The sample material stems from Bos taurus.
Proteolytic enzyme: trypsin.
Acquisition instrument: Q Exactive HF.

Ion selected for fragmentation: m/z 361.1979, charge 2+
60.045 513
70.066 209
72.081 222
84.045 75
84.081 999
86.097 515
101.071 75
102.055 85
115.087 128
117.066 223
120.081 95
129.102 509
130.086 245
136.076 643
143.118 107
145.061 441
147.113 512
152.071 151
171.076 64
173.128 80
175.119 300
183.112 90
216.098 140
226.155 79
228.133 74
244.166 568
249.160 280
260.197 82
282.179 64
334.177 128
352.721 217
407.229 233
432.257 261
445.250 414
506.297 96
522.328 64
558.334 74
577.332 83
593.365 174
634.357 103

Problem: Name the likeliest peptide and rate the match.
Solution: SGAVYPK
Match confidence: 0.99
Lower-ranked matches: n/a

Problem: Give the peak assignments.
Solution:
* 147.113 = y1
* 244.166 = y2
* 407.229 = y3
* 506.297 = y4
* 577.332 = y5
* 634.357 = y6
* 145.061 = b2
* 216.098 = b3
* 129.102 = y1-H2O
* 130.086 = y1-NH3
* 226.155 = y2-H2O
* 60.045 = a1
* 117.066 = a2
* 228.133 = internal-GAV
* 334.177 = internal-AVY
* 70.066 = Imm-P
* 72.081 = Imm-V
* 84.081 = Imm-K-NH3
* 136.076 = Imm-Y

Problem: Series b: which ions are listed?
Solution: b2 and b3.

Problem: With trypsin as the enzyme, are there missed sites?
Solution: No missed sites.